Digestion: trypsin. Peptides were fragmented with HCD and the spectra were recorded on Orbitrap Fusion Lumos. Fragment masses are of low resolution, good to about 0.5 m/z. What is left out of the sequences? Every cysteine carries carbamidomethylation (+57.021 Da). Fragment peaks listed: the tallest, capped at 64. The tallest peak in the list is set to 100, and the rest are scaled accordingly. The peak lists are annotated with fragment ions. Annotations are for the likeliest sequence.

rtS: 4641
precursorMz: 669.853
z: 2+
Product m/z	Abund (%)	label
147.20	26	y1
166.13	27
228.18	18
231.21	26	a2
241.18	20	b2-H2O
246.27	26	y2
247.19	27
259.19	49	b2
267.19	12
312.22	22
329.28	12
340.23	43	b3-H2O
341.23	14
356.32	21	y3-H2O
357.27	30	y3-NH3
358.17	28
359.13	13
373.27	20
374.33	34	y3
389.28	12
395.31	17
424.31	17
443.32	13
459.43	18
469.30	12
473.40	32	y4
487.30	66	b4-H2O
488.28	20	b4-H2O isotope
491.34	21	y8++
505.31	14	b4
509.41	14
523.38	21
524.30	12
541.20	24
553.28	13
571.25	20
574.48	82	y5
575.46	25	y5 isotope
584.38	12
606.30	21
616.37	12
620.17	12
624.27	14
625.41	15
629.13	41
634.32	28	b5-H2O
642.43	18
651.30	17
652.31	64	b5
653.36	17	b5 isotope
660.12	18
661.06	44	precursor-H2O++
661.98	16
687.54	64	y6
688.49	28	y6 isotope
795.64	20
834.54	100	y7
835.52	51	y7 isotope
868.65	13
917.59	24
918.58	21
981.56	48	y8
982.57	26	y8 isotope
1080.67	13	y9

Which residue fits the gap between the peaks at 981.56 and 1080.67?
The residue matching the gap of 99.11 is valine (V), residue mass 99.07.

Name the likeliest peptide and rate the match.
- EEVM(ox)FLTVQVK, 99%

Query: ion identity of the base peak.
The annotation at m/z 834.54 is y7, which stands for the last 7 residues (FLTVQVK), charge 1+.

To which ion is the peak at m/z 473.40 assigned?
The peak at m/z 473.40 is y4: the last 4 residues (VQVK), charge 1+.

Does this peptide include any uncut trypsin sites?
No missed cleavages.